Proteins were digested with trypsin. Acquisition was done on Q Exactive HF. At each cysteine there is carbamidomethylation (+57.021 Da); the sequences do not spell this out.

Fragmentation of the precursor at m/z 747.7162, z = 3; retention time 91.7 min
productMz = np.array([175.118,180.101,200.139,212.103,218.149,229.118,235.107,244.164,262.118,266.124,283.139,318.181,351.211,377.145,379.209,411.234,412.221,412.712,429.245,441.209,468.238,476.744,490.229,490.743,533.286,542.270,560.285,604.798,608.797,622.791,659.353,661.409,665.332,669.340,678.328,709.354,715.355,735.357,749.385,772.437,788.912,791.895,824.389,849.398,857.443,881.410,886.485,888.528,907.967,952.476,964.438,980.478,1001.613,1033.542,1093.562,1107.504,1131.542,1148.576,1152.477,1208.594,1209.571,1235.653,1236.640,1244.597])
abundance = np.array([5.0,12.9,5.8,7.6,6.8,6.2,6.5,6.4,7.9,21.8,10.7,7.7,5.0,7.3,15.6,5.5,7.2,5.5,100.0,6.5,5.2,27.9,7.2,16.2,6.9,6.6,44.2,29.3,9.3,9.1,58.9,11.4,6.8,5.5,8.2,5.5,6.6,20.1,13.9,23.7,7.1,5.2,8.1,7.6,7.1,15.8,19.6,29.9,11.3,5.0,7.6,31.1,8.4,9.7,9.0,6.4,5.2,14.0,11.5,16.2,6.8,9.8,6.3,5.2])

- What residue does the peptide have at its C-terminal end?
  Lysine, symbol K.

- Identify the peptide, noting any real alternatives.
  AGHIKSDDGVLDFNIVMPNAK
Estimated confidence: 99%

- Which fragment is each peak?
  y_2 (218.149) | y_4 (429.245) | y_5 (560.285) | y_6 (659.353) | y_7 (772.437) | y_8 (886.485) | y_9 (1033.542) | y_10 (1148.576) | b_3 (266.124) | b_4 (379.209) | b_8 (824.389) | b_9 (881.410) | b_9(2+) (441.209) | b_10 (980.478) | b_10(2+) (490.743) | b_11 (1093.562) | b_12 (1208.594) | b_12(2+) (604.798) | b_13(2+) (678.328) | b_14(2+) (735.357) | b_15(2+) (791.895) | y_2-H2O (200.139) | y_4-H2O (411.234) | y_4-NH3 (412.221) | y_10-NH3 (1131.542) | a_4 (351.211) | PN internal (212.103) | LD internal (229.118) | FN internal (262.118) | PNA internal (283.139) | DFN internal (377.145) | LDFN internal (490.229)

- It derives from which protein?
  Organic hydroperoxide resistance reductase B (BATR1942_04270, A0ABM5LV27), residues 16 to 36.

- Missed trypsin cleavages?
  Cleavage did not occur after K5; the total is 1.

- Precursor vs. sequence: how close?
  The mass error is +0.4 ppm, as the calculated m/z is 747.7159.